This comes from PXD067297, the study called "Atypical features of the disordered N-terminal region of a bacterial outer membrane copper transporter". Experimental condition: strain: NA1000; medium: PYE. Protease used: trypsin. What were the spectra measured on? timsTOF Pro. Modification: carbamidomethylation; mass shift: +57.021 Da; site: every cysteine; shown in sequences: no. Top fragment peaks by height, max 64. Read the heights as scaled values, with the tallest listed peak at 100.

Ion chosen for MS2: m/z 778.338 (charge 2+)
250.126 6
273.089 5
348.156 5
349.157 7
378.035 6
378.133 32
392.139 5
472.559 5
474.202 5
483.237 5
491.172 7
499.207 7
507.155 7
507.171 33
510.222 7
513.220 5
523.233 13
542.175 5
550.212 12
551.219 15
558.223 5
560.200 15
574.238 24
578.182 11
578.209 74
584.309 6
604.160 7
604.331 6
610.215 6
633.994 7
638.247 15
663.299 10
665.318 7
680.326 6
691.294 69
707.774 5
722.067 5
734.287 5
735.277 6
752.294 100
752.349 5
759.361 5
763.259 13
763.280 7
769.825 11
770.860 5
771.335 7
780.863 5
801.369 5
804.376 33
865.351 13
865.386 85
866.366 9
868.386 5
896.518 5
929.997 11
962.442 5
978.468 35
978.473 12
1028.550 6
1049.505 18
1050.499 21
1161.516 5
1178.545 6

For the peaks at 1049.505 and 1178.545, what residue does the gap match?
Observed difference: 129.040. Matching residue: glutamate (E). Residue mass: 129.043.

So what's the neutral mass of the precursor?
Mass (neutral) 1554.661 Da, computed as (m/z − 1.00728) × 2.

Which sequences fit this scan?
DDFEALLNDSM(ox)GGR
Confidence in the match: 0.99

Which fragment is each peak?
348.156 (int FEA), 378.133 (b3), 507.171 (b4), 523.233 (y5), 550.212 (a5), 560.200 (b5-H2O), 578.209 (b5), 638.247 (y6), 663.299 (a6), 691.294 (b6), 734.287 (y7-H2O), 735.277 (y7-NH3), 752.294 (y7), 769.825 (p-NH3^2), 804.376 (b7), 865.386 (y8), 978.468 (y9), 1049.505 (y10), 1050.499 (y10 M+1), 1161.516 (y11-NH3), 1178.545 (y11)

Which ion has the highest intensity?
m/z 752.294 is assigned as y7, that is, the last 7 residues (NDSMGGR), charge 1+.

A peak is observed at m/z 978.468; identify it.
It is y9 at m/z 978.468: the last 9 residues (LLNDSMGGR), charge 1+.

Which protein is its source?
30S ribosomal protein S1 (CCNA_03702, A0A0H3CCW5), residues 12 to 25.